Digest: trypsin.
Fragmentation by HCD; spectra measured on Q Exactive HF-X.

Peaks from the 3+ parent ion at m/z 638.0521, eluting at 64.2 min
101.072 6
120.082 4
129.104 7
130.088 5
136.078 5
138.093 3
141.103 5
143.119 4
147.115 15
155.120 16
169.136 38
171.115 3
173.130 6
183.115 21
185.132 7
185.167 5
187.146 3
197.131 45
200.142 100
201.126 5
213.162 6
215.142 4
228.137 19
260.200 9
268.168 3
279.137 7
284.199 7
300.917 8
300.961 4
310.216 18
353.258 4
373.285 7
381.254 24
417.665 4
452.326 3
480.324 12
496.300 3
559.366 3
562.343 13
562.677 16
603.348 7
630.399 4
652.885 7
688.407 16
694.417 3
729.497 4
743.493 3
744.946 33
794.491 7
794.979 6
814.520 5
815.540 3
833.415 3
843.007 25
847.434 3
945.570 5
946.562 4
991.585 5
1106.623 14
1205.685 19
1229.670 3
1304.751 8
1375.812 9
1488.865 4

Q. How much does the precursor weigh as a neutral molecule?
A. The expression (m/z − 1.00728) × 3 evaluates to 1911.134 Da.

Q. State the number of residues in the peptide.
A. Residue count: 17.

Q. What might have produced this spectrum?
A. NLPVIAVVDFDKLDLIK (99%)

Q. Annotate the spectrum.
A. a2 at 200.142, internal PV at 197.131, internal PV-28 at 169.136, y13^2+ at 744.946, y15^2+ at 843.007, internal PVIA at 381.254, b2 at 228.137, y10 at 1205.685, internal LPV at 310.216, y12^2+ at 688.407, y15^3+ M+1 at 562.677, y1 at 147.115, y9 at 1106.623, y15^3+ at 562.343, internal PVIAV at 480.324, y2 at 260.200, y12 at 1375.812, y11 at 1304.751, y1-18 at 129.104, internal VIA at 284.199, internal IA at 185.132, y3 at 373.285, y10^2+ at 603.348, y11^2+ at 652.885, internal VI at 213.162, y1-17 at 130.088, internal VI-28 at 185.167, y8 at 991.585, imm F at 120.082, internal AV-28 at 143.119, y6 at 729.497, internal AV at 171.115, y8^2+ at 496.300, y3^2+ at 187.146